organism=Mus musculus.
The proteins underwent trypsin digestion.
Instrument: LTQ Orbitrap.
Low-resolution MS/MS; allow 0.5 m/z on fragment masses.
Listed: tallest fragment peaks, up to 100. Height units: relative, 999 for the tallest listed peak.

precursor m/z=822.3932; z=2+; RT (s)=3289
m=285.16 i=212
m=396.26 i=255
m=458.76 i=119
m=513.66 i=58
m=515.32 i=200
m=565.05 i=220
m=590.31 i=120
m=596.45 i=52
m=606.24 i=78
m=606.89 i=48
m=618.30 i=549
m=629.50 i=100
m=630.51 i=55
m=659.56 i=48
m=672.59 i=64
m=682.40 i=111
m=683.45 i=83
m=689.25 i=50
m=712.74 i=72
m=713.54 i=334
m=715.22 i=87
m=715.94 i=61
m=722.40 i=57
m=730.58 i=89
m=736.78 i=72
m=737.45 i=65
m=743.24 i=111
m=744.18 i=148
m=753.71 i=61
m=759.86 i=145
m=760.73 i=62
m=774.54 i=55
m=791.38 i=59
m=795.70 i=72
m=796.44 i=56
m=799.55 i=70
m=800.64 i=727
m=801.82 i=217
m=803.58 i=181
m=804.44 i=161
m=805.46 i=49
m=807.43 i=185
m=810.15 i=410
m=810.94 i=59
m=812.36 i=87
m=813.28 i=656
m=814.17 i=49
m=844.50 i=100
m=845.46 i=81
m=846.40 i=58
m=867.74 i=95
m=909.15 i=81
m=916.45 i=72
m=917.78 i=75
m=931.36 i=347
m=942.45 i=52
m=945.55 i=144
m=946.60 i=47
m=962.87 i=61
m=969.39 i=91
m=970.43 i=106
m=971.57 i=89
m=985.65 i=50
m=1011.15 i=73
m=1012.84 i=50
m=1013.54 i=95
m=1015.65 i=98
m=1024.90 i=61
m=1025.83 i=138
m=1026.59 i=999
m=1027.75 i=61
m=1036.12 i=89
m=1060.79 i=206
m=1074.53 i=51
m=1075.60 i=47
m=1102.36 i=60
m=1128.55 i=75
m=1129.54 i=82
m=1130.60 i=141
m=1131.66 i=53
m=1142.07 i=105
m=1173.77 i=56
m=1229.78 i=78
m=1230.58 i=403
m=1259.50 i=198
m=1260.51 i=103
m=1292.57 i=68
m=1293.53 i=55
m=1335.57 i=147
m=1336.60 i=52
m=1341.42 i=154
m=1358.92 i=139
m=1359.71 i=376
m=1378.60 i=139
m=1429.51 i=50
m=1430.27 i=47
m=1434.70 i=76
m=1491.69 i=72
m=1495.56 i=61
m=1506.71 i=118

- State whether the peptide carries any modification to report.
  Yes. On the peptide: a heavy SILAC label on K14.

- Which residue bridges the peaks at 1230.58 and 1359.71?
  Delta = 129.13; match: glutamate (E) (residue mass 129.04).

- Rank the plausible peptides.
  * HFEGFPTDGNFELK[Label:13C(6)] (confidence 99%)

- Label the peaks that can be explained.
  713.54 → y6
1026.59 → y9
1230.58 → y11
1359.71 → y12
1506.71 → y13
285.16 → b2
618.30 → b5
715.22 → b6
931.36 → b8
1102.36 → b10
1378.60 → b12
1491.69 → b13
396.26 → b3-H2O
970.43 → b9-H2O
590.31 → a5
1074.53 → a10
813.28 → p-H2O++
1027.75 → y9 iso1

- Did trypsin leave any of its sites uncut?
  There are none.